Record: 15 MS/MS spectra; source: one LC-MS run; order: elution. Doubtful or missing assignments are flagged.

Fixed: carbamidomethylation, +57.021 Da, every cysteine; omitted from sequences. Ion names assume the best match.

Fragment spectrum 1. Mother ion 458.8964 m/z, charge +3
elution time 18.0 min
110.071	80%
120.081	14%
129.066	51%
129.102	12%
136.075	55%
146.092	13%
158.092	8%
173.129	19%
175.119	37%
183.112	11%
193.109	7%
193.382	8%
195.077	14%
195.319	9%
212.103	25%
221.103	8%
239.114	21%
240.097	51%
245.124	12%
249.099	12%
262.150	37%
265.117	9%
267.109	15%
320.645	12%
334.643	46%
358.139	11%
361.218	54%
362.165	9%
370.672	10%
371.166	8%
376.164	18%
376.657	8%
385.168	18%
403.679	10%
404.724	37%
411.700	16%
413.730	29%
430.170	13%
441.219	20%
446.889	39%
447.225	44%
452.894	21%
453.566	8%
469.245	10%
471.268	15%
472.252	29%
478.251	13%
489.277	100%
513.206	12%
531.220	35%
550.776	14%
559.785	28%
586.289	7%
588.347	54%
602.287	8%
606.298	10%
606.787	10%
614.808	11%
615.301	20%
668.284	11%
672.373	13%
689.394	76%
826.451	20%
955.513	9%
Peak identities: 489.277 (y4), 110.071 (imm. H), 689.394 (y6), 136.075 (imm. Y), 588.347 (y5), 361.218 (y3), 240.097 (b2-NH3), 334.643 (b5-H2O++), 262.150 (y2), 404.724 (y7-H2O++), 175.119 (y1), 531.220 (b4-H2O), 413.730 (y7++), 472.252 (y4-NH3), 559.785 (y9++), 452.894 (p-H2O+++), 239.114 (b2-H2O), 615.301 (y10-NH3++), 826.451 (y7), 385.168 (b6-H2O++), 267.109 (int. EH), 471.268 (y4-H2O), 550.776 (y9-H2O++), 478.251 (y8++), 430.170 (int. YEH), 672.373 (y6-NH3), 245.124 (y2-NH3), 249.099 (int. EH-H2O), 614.808 (y10-H2O++), 668.284 (b5-H2O), 469.245 (y8-H2O++), 158.092 (y1-NH3)
Sequence: QQYEHTVQVSR (almost certain, 99%)
Modified residues: none
Elemental formula: C58H91N19O20
Calculated monoisotopic mass: 1373.6688 Da
Mass error: -1.0 ppm
Backbone bonds with an ion: 9 of 10
Source protein: SEC14-like protein 2 (Sec14l2, Q99J08)
Species: Mus musculus

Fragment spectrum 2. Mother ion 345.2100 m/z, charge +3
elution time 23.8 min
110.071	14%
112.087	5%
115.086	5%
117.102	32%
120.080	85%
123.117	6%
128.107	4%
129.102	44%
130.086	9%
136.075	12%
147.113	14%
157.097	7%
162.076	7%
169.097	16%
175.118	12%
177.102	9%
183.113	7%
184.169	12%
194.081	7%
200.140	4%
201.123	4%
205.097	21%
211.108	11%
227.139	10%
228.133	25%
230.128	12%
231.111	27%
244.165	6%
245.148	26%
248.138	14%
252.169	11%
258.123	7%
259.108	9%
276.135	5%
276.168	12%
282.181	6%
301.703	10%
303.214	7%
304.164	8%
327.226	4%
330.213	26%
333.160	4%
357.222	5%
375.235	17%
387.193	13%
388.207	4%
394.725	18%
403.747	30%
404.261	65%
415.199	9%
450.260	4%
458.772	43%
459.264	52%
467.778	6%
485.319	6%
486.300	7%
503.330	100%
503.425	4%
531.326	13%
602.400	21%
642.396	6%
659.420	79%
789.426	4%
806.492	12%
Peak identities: 503.330 (y4), 120.080 (imm. F), 659.420 (y6), 404.261 (y3), 459.264 (y8-NH3++), 129.102 (y1-H2O), 458.772 (y8-H2O++), 403.747 (y7++), 330.213 (y6++), 228.133 (b2), 602.400 (y5), 205.097 (int. FG), 248.138 (int. QF-CO), 147.113 (y1), 806.492 (y7), 252.169 (y4++), 211.108 (b2-NH3), 301.703 (y5++), 130.086 (y1-NH3), 177.102 (int. FG-CO), 415.199 (b4-NH3), 304.164 (int. FGV), 157.097 (int. GV), 303.214 (y2), 486.300 (y4-NH3), 183.113 (int. VT-H2O), 467.778 (y8++), 642.396 (y6-NH3), 485.319 (y4-H2O), 276.135 (int. QF), 357.222 (int. VTR), 112.087 (imm. R-NH3), 201.123 (int. VT), 200.140 (a2)
Sequence: VQFGVVTRK (almost certain, 99%)
Modified residues: none
Elemental formula: C47H80N14O12
Calculated monoisotopic mass: 1032.6080 Da
Mass error: +0.2 ppm
Backbone bonds with an ion: 8 of 8
Source protein: Hepatocyte growth factor-regulated tyrosine kinase substrate (Hgs, Q99LI8)
Species: Mus musculus

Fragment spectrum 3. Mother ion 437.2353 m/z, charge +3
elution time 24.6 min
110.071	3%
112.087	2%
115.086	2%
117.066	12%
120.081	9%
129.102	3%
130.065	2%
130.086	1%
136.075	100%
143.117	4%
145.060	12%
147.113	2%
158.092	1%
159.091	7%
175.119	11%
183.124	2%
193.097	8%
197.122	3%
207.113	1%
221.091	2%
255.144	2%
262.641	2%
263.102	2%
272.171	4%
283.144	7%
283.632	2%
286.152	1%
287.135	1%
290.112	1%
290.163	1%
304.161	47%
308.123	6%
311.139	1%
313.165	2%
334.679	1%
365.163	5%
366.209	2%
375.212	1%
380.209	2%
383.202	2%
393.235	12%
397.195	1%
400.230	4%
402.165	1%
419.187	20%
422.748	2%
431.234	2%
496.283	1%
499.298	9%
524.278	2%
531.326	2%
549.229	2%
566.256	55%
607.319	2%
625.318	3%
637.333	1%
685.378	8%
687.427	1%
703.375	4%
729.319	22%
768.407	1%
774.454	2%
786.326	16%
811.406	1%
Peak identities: 304.161 (b5-H2O++), 393.235 (b3), 175.119 (y1), 120.081 (b2-NH3++), 499.298 (y4), 685.378 (y5), 159.091 (imm. W), 400.230 (y3), 272.171 (y2), 110.071 (imm. H), 197.122 (b3++), 625.318 (b5), 383.202 (y3-NH3), 431.234 (p-H2O+++), 313.165 (b5++), 524.278 (b4), 255.144 (y2-NH3), 262.641 (b4++), 112.087 (imm. R-NH3), 607.319 (b5-H2O), 811.406 (b6), 158.092 (y1-NH3), 496.283 (a4), 334.679 (y5-NH3++), 768.407 (y6-H2O)
Sequence: RVHMTWVQPR (almost certain, 99%)
Modified residues: none
Elemental formula: C58H92N20O13S
Calculated monoisotopic mass: 1308.6873 Da
Mass error: -2.5 ppm
Backbone bonds with an ion: 7 of 9
Probable second peptide in the scan: SGYFDER, 2+, precursor 437.19. Ions: 145.060 (b2), 308.123 (b3), 419.187 (y3), 566.256 (y4), 729.319 (y5)

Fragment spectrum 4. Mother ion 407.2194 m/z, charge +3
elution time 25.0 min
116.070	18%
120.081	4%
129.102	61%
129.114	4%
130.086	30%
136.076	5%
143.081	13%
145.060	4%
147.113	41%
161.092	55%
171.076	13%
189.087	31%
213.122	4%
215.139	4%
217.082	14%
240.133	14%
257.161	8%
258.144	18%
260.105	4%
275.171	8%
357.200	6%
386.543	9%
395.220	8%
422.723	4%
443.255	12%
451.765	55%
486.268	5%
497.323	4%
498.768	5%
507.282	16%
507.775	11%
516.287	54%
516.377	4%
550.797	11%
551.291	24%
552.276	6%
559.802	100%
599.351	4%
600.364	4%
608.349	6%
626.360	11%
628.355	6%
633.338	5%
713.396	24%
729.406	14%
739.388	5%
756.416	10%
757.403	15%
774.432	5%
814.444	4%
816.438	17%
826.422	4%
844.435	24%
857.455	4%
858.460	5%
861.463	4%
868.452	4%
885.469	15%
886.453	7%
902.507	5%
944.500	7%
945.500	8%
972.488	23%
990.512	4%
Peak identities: 559.802 (y9++), 129.102 (y1-H2O), 451.765 (y7++), 161.092 (a2), 516.287 (y8++), 147.113 (y1), 189.087 (b2), 130.086 (y1-NH3), 551.291 (y9-NH3++), 258.144 (y2-NH3), 507.282 (y8-H2O++), 217.082 (int. SE), 171.076 (b2-H2O), 443.255 (y7-NH3++), 507.775 (y8-NH3++), 550.797 (y9-H2O++), 395.220 (y6++), 257.161 (y2-H2O), 275.171 (y2), 486.268 (int. SELR), 633.338 (y5), 260.105 (int. MQ), 814.444 (b7), 129.114 (imm. R)
Sequence: TSELRLNMQK (almost certain, 99%)
Modified residues: none
Elemental formula: C50H90N16O17S
Calculated monoisotopic mass: 1218.6391 Da
Mass error: -2.2 ppm
Backbone bonds with an ion: 8 of 9
Source protein: Succinate dehydrogenase [ubiquinone] flavoprotein subunit, mitochondrial (Sdha, Q8K2B3)
Species: Mus musculus

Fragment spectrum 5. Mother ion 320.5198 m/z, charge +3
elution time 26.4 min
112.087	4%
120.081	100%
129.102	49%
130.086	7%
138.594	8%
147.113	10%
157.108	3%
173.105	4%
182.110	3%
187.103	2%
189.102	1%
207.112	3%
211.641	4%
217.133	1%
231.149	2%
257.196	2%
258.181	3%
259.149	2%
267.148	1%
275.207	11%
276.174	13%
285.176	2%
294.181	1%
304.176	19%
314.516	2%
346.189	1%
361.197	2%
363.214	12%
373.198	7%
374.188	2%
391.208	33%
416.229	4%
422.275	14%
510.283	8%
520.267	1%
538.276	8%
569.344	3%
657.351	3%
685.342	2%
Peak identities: 120.081 (imm. F), 129.102 (y1-H2O), 391.208 (b3), 304.176 (b2), 422.275 (y3), 363.214 (a3), 275.207 (y2), 147.113 (y1), 538.276 (b4), 510.283 (a4), 373.198 (b3-H2O), 130.086 (y1-NH3), 211.641 (y3++), 112.087 (imm. R-NH3), 569.344 (y4), 258.181 (y2-NH3), 657.351 (a5), 257.196 (y2-H2O), 285.176 (y4++), 685.342 (b5), 314.516 (p-H2O+++), 187.103 (b3-H2O++), 520.267 (b4-H2O)
Sequence: RFSFFKK (almost certain, 99%)
Modified residues: none
Elemental formula: C48H70N12O9
Calculated monoisotopic mass: 958.5389 Da
Mass error: -1.4 ppm
Backbone bonds with an ion: 5 of 6

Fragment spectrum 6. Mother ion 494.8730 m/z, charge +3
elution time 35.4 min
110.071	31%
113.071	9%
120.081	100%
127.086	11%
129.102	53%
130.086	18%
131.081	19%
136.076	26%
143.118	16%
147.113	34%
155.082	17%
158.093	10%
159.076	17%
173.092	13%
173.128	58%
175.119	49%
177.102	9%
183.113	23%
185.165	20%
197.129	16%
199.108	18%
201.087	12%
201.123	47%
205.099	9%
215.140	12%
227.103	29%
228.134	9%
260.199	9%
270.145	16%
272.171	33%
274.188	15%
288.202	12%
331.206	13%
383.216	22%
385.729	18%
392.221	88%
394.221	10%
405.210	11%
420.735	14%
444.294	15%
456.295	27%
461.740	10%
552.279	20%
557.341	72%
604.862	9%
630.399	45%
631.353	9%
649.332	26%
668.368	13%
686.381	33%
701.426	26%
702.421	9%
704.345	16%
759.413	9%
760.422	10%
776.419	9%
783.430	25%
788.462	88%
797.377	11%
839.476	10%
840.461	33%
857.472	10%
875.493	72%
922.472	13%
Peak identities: 120.081 (imm. F), 175.119 (y1), 649.332 (y5), 552.279 (y4), 173.092 (a2), 201.087 (b2), 405.210 (y3), 158.093 (y1-NH3)
Sequence: AEEMEDEPFTER (highly likely, 90%)
Modified residues: none
Elemental formula: C61H91N15O26S
Calculated monoisotopic mass: 1481.5980 Da
Mass error: -0.6 ppm
Backbone bonds with an ion: 5 of 11
Source protein: Thyroid hormone receptor-associated protein 3 (Thrap3, Q569Z6)
Species: Mus musculus

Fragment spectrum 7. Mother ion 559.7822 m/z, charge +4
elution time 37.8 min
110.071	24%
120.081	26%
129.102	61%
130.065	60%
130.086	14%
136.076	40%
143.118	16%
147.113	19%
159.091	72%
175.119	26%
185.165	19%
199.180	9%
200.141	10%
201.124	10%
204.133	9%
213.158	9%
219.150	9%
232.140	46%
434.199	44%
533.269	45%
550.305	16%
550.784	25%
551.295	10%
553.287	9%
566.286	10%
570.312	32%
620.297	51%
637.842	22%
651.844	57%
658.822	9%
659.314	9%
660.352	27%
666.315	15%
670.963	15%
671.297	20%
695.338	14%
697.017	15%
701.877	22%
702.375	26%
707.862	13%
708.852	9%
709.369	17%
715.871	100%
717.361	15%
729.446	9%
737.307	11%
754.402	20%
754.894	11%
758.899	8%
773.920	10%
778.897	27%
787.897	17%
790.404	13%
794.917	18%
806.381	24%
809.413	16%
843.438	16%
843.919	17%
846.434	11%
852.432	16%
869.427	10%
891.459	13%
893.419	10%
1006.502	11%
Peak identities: 715.871 (b12++), 159.091 (imm. W), 651.844 (b11++), 620.297 (y6), 232.140 (y2), 533.269 (y5), 434.199 (y4), 136.076 (imm. Y), 570.312 (b10++), 175.119 (y1), 806.381 (y7), 843.919 (b14-NH3++), 852.432 (b14++), 199.180 (a2)
Sequence: LIRDGERVEAYQWSVSDGR (highly likely, 90%)
Modified residues: none
Elemental formula: C96H150N30O32
Calculated monoisotopic mass: 2235.1032 Da
Mass error: -1.6 ppm
Backbone bonds with an ion: 8 of 18
Source protein: Phospholipase A-2-activating protein (Plaa, P27612)
Species: Mus musculus

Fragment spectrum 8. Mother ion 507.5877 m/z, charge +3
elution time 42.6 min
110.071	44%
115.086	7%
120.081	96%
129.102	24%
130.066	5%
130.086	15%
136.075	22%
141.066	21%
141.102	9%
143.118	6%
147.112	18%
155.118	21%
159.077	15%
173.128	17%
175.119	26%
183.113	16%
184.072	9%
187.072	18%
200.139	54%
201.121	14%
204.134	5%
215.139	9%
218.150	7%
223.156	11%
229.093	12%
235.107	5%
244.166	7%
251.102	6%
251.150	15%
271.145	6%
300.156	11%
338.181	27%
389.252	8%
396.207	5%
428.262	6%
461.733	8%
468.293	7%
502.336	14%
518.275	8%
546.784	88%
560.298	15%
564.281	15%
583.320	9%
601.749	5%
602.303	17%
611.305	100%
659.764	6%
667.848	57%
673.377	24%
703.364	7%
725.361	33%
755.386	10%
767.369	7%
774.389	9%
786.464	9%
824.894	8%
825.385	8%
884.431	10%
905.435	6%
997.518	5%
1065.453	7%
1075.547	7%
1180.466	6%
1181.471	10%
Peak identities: 611.305 (y10++), 546.784 (y9++), 667.848 (y11++), 725.361 (y12++), 338.181 (y2), 175.119 (y1), 136.075 (imm. Y), 187.072 (b2), 602.303 (y10-H2O++), 564.281 (y4), 159.077 (a2), 300.156 (b3), 774.389 (y6-NH3), 518.275 (y8++), 461.733 (y7++), 1075.547 (y9-NH3), 905.435 (y7-NH3), 396.207 (y6++)
Sequence: ADIEGLMARPEYR (almost certain, 99%)
Modified residues: none
Elemental formula: C65H105N19O21S
Calculated monoisotopic mass: 1519.7453 Da
Mass error: -2.7 ppm
Backbone bonds with an ion: 10 of 12
Source protein: Actin-associated protein FAM107A (Fam107a, Q78TU8)
Species: Mus musculus
Probable second peptide in the scan: NNIIQAWR, 2+, precursor 507.78. Ions: 229.093 (b2), 560.298 (y4), 583.320 (b5), 673.377 (y5), 786.464 (y6)

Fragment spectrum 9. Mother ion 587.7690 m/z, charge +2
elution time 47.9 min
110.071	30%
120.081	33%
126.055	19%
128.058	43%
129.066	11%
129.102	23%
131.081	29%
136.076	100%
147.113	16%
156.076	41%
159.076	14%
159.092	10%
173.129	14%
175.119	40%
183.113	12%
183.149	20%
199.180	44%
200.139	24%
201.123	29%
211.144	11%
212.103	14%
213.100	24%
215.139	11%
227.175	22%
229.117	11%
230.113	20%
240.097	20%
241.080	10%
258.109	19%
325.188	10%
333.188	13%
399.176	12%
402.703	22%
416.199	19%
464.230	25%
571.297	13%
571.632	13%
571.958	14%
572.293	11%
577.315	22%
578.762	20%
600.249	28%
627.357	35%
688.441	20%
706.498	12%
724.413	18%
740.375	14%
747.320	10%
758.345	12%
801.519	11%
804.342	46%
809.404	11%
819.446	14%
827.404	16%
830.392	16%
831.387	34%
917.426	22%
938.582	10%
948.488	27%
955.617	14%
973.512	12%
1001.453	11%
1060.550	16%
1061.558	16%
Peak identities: 804.342 (y7), 156.076 (y1), 120.081 (imm. F), 110.071 (imm. H), 600.249 (y5), 213.100 (y2), 917.426 (y8), 230.113 (a2), 240.097 (b2-H2O), 578.762 (p-H2O++), 258.109 (b2), 758.345 (b7-H2O), 399.176 (y3), 1001.453 (b9-H2O), 159.092 (imm. W), 747.320 (y6), 241.080 (b2-NH3)
Sequence: QEIGFSNWGH (almost certain, 99%)
Modified residues: none
Elemental formula: C53H71N15O16
Calculated monoisotopic mass: 1173.5203 Da
Mass error: +2.7 ppm
Backbone bonds with an ion: 7 of 9
Source protein: Mid1-interacting protein 1 (Mid1ip1, Q9CQ20)
Species: Mus musculus

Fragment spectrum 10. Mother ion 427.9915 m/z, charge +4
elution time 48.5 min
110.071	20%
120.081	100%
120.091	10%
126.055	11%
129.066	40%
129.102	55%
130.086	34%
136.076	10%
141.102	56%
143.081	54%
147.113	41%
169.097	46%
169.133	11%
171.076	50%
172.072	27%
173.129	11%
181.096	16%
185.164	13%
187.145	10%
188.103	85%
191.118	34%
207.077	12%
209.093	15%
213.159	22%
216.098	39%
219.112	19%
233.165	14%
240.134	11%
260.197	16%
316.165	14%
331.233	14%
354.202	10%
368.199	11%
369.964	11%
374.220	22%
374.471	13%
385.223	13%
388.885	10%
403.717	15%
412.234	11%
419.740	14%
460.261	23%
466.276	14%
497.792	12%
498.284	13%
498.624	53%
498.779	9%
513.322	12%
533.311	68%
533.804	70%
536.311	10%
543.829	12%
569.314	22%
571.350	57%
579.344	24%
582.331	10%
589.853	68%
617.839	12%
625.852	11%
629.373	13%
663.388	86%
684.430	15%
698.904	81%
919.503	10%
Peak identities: 120.081 (imm. F), 663.388 (y11++), 188.103 (a2), 698.904 (y12++), 533.311 (y9++), 589.853 (y10++), 141.102 (int. PA-CO), 129.102 (y1-H2O), 498.624 (y13+++), 169.097 (int. PA), 147.113 (y1), 216.098 (b2), 191.118 (int. AF-CO), 130.086 (y1-NH3), 374.220 (y13++++), 110.071 (imm. H), 219.112 (int. AF), 260.197 (y2), 466.276 (y12+++), 331.233 (y3), 316.165 (int. PAF), 374.471 (y13++++ 13C), 497.792 (y8++)
Sequence: NTPAFLAERLHQALK (almost certain, 99%)
Modified residues: none
Elemental formula: C77H125N23O21
Calculated monoisotopic mass: 1707.9420 Da
Mass error: -3.0 ppm
Backbone bonds with an ion: 9 of 14
Source protein: Annexin A3 (Anxa3, O35639)
Species: Mus musculus

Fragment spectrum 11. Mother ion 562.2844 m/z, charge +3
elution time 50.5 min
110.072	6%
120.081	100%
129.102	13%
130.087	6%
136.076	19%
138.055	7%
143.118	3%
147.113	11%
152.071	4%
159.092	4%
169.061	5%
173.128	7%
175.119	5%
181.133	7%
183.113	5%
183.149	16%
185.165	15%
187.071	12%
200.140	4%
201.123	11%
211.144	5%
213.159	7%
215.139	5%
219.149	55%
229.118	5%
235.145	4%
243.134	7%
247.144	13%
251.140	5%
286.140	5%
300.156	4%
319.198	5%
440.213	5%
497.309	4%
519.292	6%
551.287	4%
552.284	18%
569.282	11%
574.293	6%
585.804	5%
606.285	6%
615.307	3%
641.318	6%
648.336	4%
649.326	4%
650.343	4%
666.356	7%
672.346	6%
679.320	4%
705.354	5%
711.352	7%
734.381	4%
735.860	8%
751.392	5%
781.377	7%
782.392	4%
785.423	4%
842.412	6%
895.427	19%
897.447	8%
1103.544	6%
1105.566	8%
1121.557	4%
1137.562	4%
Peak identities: 120.081 (imm. F), 187.071 (b2), 711.352 (y7), 641.318 (y12-NH3++), 574.293 (y6), 110.072 (imm. H), 286.140 (int. DVA), 169.061 (b2-H2O), 585.804 (y11++), 175.119 (y1)
Sequence: EGSLQALFQHGGDVAR (highly likely, 90%)
Modified residues: none
Elemental formula: C72H113N23O24
Calculated monoisotopic mass: 1683.8329 Da
Mass error: -0.9 ppm
Backbone bonds with an ion: 5 of 15

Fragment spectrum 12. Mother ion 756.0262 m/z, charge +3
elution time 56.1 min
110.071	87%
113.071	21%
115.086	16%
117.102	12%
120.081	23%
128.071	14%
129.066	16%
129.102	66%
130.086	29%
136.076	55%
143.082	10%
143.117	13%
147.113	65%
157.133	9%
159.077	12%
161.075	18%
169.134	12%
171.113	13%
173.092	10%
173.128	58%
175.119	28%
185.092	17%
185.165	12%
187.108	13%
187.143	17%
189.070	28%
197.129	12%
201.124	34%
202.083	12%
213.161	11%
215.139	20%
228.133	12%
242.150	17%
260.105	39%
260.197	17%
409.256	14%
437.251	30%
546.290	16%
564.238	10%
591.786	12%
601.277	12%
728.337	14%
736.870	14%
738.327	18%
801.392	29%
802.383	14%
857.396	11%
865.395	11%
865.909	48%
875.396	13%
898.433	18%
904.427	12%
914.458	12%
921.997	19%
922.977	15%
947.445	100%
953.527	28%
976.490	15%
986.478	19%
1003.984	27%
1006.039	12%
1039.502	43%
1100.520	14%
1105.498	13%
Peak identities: 947.445 (y15++), 136.076 (imm. Y), 865.909 (y14++), 1039.502 (y17++), 260.105 (b3), 801.392 (y13++), 189.070 (b2), 175.119 (y1), 1003.984 (y16++), 161.075 (a2), 546.290 (y4), 736.870 (y12++), 857.396 (y14-NH3++)
Sequence: GMALYEEEQVERIGDIEER (highly likely, 90%)
Modified residues: none
Elemental formula: C95H152N26O36S
Calculated monoisotopic mass: 2265.0583 Da
Mass error: -0.7 ppm
Backbone bonds with an ion: 8 of 18
Source protein: Rabphilin-3A (Rph3a, P47708)
Species: Mus musculus

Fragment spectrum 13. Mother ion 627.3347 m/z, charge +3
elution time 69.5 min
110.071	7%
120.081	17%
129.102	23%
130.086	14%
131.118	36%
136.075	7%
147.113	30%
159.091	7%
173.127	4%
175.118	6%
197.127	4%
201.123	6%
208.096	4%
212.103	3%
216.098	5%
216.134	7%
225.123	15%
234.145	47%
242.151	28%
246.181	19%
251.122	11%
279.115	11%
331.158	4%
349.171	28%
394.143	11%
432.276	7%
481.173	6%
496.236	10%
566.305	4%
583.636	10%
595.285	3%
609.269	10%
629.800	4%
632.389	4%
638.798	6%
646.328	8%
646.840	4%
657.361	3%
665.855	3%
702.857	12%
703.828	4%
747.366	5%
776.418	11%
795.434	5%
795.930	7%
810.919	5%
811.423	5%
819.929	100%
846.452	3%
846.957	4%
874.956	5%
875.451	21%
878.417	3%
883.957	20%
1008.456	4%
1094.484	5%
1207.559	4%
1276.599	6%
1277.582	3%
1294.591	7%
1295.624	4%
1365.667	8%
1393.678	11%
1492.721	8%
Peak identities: 819.929 (y14++), 147.113 (y1), 242.151 (b2), 129.102 (y1-H2O), 875.451 (y15-NH3++), 883.957 (y15++), 246.181 (y2), 120.081 (imm. F), 225.123 (b2-NH3), 130.086 (y1-NH3), 776.418 (y13++), 646.328 (y11++), 432.276 (y4), 201.123 (int. SL), 811.423 (y14-NH3++), 874.956 (y15-H2O++), 810.919 (y14-H2O++), 216.098 (int. QS), 632.389 (y6), 173.127 (y3++)
Sequence: IQSFINRMEESLSVVK (almost certain, 99%)
Modified residues: none
Elemental formula: C82H138N22O26S
Calculated monoisotopic mass: 1878.9873 Da
Mass error: -2.7 ppm
Backbone bonds with an ion: 9 of 15
Source protein: Vacuolar fusion protein CCZ1 homolog (Ccz1, Q8C1Y8)
Species: Mus musculus

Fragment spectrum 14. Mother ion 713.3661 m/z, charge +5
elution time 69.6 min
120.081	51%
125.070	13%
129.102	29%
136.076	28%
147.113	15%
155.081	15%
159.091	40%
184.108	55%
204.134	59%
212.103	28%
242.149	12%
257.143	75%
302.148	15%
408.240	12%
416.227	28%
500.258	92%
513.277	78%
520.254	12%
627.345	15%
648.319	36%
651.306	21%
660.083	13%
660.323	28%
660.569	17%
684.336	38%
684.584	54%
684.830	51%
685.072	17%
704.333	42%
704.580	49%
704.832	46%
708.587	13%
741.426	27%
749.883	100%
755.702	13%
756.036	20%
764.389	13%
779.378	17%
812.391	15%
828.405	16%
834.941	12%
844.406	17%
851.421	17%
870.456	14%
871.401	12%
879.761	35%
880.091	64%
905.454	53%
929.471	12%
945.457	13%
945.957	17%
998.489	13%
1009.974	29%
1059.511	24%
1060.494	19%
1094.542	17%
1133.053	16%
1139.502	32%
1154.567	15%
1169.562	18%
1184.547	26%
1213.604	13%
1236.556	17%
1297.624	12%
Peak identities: 513.277 (y5), 257.143 (y5++), 905.454 (y18++), 159.091 (imm. W), 416.227 (y4), 212.103 (b3-H2O), 155.081 (b2-H2O), 627.345 (b7), 302.148 (y3-NH3), 1154.567 (y12), 1213.604 (b12), 998.489 (y19++), 520.254 (y11-H2O++)
Sequence: TAGAQVVLTDQELQLWPSDLDKPSASEGLPPGSR (about even, 60%)
Probable second peptide in the scan: VSVVEPGNFIAATSLYSPER, 3+, precursor 712.70. Ions: 651.306 (y5), 764.389 (y6), 851.421 (y7), 929.471 (b9), 1094.542 (y10)

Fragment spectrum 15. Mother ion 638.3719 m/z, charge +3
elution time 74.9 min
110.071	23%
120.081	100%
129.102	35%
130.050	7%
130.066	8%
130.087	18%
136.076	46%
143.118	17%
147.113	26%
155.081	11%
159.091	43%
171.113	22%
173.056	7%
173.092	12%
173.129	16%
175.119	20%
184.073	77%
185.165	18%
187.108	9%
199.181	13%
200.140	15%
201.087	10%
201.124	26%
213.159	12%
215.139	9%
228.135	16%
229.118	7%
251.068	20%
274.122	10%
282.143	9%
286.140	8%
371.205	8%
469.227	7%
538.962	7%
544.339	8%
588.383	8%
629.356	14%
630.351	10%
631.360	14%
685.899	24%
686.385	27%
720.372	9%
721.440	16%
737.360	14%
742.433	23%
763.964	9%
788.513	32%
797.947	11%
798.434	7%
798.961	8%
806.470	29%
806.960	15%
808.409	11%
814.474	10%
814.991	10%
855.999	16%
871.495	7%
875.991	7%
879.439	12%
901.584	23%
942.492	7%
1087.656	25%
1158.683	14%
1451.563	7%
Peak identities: 159.091 (imm. W), 129.102 (y1-H2O), 788.513 (y7), 147.113 (y1), 1087.656 (y9), 901.584 (y8), 130.087 (y1-NH3), 721.440 (y13++), 1158.683 (y10), 814.474 (y14++), 286.140 (b3), 588.383 (y5), 544.339 (y9++), 371.205 (int. LWA), 173.056 (b2)
Sequence: DGLWAVLAWLSILATRK (almost certain, 99%)
Modified residues: none
Elemental formula: C91H145N23O22
Calculated monoisotopic mass: 1912.0935 Da
Mass error: +0.2 ppm
Backbone bonds with an ion: 9 of 16

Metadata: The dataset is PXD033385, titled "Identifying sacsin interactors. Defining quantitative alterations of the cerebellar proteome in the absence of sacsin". Organisms in this study: Homo sapiens and Mus musculus. The sample: strain: C57BL/6; material: cerebellum; genotype: wild type; extract: whole tissue lysate (8 M urea); method: Orbitrap Exploris 480. The proteins underwent trypsin digestion. Fragmentation | HCD.